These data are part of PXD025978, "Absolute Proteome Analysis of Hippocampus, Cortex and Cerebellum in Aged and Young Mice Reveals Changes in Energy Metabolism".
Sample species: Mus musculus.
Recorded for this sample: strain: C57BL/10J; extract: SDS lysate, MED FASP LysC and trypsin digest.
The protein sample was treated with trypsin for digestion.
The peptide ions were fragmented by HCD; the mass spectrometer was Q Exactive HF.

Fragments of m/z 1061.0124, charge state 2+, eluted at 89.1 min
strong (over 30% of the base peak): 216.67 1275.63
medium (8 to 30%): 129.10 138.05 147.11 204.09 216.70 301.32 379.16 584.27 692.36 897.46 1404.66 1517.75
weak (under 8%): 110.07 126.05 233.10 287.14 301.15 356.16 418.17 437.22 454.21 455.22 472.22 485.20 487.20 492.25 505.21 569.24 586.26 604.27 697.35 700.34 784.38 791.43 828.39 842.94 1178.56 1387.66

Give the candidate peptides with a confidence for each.
MTANSVLEPGNSEVSLICEK (99%)

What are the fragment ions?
{"147.11": "y1", "379.16": "y3", "492.25": "y4", "692.36": "y6", "791.43": "y7", "1178.56": "y11", "1275.63": "y12", "1404.66": "y13", "1517.75": "y14", "233.10": "b2", "418.17": "b4", "505.21": "b5", "604.27": "b6", "129.10": "y1-18", "1387.66": "y13-17", "487.20": "b5-18", "586.26": "b6-18", "700.34": "b7-17", "828.39": "b8-18", "287.14": "TAN internal", "301.15": "NSV internal", "356.16": "PGNS internal", "485.20": "PGNSE internal", "584.27": "PGNSEV internal"}

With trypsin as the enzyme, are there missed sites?
Count: 0.

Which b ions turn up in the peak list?
b2, b4, b5 and b6.